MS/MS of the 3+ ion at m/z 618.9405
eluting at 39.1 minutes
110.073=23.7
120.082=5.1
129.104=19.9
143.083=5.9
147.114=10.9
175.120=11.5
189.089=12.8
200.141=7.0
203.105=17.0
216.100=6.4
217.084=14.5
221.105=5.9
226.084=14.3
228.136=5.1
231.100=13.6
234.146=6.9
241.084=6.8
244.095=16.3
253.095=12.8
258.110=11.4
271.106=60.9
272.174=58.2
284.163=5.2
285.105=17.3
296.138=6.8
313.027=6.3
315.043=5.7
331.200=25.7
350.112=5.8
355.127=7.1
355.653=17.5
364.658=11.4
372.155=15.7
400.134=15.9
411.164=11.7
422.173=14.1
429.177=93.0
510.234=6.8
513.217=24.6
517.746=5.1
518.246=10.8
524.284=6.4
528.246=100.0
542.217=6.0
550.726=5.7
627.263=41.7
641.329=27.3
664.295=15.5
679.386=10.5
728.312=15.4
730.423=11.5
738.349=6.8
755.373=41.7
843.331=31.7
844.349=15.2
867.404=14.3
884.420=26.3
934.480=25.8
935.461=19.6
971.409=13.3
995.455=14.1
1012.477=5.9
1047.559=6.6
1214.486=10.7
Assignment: M[+15.9949]HDLNTDQENLVGTHD
Chance of being right: 99%
Modifications: oxidation on M1
Chemical formula: C74H115N23O31S
Matched intensity: 69%
Backbone bonds with an ion: 13 of 15
Protein: Mitotic checkpoint protein BUB3 (BUB3, O43684)
Location: 81-96
Taxon: Homo sapiens
Fragment matches: Imm-H 110.07 | internal TD-CO 189.09 | internal LN-CO 200.14 | internal NT 216.10 | internal TD 217.08 | b2-CH4SO 221.11 | internal LN 228.14 | internal DQ 244.10 | y2-H2O 253.10 | internal QE 258.11 | y2 271.11 | b2 285.11 | internal GTH 296.14 | b6-H2O++ 355.65 | b6++ 364.66 | y3 372.16 | b3 400.13 | y4-H2O 411.16 | b7++ 422.17 | y4 429.18 | y5-H2O 510.23 | b4 513.22 | y5 528.25 | b9-NH3++ 542.22 | b9++ 550.73 | b5 627.26 | y6 641.33 | b11++ 664.30 | b6 728.31 | y7-NH3 738.35 | y7 755.37 | b7 843.33 | y8 884.42 | b8 971.41 | y9-NH3 995.46 | y9 1012.48 | b10 1214.49

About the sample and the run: Origin (species): Homo sapiens. The peptide ions were fragmented by HCD.